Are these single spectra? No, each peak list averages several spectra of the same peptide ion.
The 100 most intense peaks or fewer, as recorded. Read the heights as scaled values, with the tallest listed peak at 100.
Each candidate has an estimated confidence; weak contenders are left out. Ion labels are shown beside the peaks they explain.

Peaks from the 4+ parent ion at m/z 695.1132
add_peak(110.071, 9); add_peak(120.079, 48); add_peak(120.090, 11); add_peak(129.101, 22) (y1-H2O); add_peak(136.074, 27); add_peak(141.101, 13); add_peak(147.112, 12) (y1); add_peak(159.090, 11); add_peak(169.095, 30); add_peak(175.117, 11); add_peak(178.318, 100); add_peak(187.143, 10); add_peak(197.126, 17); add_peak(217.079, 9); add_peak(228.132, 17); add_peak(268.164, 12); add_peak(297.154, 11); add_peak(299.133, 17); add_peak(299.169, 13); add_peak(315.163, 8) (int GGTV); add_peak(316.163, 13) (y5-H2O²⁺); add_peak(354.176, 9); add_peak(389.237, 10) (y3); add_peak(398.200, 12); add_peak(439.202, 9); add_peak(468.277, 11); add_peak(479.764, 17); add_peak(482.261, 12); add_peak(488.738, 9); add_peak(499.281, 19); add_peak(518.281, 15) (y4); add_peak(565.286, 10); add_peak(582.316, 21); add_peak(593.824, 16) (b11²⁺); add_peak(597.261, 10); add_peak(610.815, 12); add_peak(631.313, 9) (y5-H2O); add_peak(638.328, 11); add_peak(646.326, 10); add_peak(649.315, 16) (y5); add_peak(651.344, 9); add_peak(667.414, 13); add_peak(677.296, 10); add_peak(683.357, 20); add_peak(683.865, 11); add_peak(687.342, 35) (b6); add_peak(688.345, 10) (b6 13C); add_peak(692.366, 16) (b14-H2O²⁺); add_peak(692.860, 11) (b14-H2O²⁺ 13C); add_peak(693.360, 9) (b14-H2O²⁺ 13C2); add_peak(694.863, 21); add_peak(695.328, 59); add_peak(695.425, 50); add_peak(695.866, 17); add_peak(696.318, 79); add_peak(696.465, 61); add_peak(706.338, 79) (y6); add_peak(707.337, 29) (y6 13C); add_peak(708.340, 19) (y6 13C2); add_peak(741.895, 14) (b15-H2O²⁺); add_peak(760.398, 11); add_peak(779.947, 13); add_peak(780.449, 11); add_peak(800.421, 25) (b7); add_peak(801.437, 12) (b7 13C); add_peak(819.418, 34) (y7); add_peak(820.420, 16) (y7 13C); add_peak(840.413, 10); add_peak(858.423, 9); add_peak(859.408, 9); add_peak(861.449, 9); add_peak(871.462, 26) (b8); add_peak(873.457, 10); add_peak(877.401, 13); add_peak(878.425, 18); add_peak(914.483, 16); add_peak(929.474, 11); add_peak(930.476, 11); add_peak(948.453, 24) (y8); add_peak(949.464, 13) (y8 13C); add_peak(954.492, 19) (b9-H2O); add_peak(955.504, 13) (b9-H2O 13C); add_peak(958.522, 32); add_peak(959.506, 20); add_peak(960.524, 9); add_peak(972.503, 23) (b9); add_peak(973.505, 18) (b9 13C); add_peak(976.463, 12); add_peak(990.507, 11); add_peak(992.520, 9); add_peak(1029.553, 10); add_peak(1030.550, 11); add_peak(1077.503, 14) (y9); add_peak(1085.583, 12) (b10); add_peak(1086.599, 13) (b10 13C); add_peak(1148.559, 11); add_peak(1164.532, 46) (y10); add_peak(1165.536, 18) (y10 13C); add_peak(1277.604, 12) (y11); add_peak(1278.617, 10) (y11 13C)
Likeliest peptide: KAMLQDIATLTGGTVISEEIGMELEK (prob. 99%)
Modified residues: none
Formula: C119H205N29O42S2
Monoisotopic mass: 2776.4238 Da
Matched intensity: 37%
Backbone bonds with an ion: 16 of 25
Protein's organism: Escherichia coli

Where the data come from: Derived from Escherichia coli. MS2 fragmentation method: HCD.